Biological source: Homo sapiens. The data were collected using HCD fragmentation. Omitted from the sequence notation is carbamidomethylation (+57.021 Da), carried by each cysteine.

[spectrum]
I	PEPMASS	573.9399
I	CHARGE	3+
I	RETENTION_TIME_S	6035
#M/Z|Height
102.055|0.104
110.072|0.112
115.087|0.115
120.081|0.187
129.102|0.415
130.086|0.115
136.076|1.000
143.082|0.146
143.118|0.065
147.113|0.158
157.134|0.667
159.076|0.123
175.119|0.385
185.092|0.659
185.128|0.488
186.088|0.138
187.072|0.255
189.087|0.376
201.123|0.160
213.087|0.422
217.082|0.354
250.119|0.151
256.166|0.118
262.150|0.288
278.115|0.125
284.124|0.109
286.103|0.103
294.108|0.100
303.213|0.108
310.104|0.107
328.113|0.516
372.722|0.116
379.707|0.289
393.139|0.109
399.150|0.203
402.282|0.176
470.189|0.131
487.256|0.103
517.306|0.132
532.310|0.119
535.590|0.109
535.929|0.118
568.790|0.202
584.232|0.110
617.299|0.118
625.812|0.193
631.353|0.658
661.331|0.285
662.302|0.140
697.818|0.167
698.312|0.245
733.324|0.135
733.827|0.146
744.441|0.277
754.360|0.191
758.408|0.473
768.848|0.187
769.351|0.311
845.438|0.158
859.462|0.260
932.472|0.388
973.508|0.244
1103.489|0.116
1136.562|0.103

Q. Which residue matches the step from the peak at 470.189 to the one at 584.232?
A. Taking the difference yields 114.043, in agreement with asparagine (N), residue mass 114.043.

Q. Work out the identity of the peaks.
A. 175.119 (y1 +R), 303.213 (y2 +K), 402.282 (y3 +V), 517.306 (y4 +D), 631.353 (y5 +N), 744.441 (y6 +I), 372.722 (y6++), 859.462 (y7 +D), 973.508 (y8 +N), 487.256 (y8++), 1136.562 (y9 +Y), 568.790 (y9++), 625.812 (y10++ +N), 661.331 (y11++ +A), 754.360 (y13++ +DA), 535.590 (y14+++ +P), 213.087 (b2 +DP), 328.113 (b3 +D), 399.150 (b4 +A), 470.189 (b5 +A), 584.232 (b6 +N), 617.299 (y10-NH3++), 310.104 (b3-H2O), 185.092 (a2), 115.087 (int(AA-CO)), 143.082 (int(AA)), 159.076 (int(DA-CO)), 186.088 (int(AN)), 187.072 (int(DA)), 250.119 (int(NY-CO)), 278.115 (int(NY)), 284.124 (int(PDA)), 393.139 (int(YND)), 136.076 (Y immonium), 535.929 (y14+++ M+1)

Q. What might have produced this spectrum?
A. DPDAANYNDINDVKR 99%